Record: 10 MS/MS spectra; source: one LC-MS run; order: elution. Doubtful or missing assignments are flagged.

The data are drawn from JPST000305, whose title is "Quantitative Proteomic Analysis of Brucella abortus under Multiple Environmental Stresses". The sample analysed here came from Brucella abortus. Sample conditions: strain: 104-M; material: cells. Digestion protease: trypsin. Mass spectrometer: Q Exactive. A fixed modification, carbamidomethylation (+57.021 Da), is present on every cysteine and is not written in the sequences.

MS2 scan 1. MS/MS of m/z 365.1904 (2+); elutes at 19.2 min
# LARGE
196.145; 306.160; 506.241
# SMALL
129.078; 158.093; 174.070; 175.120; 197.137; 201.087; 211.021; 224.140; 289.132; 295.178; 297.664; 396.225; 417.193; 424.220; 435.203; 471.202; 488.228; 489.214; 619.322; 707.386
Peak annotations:
m/z 488.23: y4
m/z 471.20: y4-NH3
m/z 224.14: b3-H2O
Proposed peptide: ALGHGM(ox)K - weak, 45%

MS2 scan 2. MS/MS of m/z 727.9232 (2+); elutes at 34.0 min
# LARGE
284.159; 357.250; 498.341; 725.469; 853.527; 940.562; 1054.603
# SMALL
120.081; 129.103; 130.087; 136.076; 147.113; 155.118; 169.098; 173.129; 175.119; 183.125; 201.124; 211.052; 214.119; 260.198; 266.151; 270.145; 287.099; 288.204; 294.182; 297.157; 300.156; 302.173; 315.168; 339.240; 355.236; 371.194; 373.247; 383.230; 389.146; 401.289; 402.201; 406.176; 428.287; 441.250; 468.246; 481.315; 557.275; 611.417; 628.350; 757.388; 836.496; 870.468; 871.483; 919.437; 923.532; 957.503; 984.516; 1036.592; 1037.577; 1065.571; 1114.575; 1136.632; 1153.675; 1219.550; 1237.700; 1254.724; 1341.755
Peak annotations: none
Proposed peptide: none found

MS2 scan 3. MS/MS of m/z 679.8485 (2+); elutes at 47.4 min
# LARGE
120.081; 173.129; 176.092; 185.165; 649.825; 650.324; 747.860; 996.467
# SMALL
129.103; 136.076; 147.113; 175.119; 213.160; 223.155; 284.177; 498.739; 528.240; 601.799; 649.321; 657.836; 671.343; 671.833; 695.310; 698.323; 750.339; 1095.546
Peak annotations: none
Proposed peptide: no peptide assigned

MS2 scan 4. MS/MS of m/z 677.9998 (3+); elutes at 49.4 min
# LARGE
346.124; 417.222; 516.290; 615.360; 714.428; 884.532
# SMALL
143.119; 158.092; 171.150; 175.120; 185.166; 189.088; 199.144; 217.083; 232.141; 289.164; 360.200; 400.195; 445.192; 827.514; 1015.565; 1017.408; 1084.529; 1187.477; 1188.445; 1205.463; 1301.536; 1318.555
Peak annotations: none
Proposed peptide: unknown

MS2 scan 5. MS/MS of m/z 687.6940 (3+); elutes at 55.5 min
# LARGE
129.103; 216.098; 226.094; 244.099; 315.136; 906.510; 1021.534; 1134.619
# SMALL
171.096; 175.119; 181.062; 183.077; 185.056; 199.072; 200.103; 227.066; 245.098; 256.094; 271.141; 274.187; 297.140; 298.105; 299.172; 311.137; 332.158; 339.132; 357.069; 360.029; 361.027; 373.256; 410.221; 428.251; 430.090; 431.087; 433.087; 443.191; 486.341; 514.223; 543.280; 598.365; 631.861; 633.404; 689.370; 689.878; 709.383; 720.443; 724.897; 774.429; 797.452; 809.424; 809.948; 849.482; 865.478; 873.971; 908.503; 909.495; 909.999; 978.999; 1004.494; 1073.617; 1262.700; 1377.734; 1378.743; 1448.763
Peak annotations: none
Proposed peptide: no confident match

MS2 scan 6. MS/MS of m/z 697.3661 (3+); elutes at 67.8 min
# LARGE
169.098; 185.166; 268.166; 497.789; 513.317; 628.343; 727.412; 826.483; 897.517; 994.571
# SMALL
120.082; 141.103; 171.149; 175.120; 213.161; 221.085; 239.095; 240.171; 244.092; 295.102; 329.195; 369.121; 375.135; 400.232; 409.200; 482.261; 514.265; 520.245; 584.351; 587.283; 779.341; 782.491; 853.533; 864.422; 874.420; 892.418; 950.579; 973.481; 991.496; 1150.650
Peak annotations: none
Proposed peptide: none found

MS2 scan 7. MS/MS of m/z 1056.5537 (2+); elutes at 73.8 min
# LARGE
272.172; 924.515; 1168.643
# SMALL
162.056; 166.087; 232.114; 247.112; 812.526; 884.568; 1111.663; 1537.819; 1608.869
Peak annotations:
m/z 272.17: y2
m/z 924.52: y8
m/z 1168.64: y10
Proposed peptide: LEIGESDSLPFPVEIVDPR - weak, 60%

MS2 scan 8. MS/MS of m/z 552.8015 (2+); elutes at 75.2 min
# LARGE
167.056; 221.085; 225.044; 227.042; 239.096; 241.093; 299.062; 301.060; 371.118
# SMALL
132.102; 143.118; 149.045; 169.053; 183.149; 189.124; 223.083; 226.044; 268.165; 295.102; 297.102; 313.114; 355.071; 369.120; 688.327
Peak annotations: none
Proposed peptide: unknown

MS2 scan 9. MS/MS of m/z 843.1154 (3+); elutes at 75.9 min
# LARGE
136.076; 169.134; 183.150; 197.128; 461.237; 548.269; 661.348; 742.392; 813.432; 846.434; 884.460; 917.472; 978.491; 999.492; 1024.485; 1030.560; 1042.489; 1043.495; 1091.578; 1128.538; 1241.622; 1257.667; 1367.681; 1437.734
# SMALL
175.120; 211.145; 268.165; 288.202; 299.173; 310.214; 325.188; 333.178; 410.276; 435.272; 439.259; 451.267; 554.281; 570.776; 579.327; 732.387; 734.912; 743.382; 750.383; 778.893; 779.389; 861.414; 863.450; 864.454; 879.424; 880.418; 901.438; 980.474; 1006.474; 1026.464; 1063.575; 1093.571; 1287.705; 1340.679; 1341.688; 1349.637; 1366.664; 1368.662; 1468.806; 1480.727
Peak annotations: none
Proposed peptide: no reliable match
Seems to contain ions of: LLAHADELDIPVIEDAAYQYLR (3+, m/z 843.44): y1 175.12, y2 288.20, b4 435.27, y3 451.27, y4 579.33, y5 742.39, b7 750.38, y7 884.46, b9 978.49, y8 999.49, b10 1091.58, y9 1128.54, y10 1241.62, y11 1340.68, y12 1437.73

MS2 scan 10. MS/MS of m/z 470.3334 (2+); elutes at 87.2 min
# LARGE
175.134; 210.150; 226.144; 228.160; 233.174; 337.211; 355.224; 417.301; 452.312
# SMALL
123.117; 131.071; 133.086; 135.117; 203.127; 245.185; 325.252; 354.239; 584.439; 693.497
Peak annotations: none
Proposed peptide: no confident match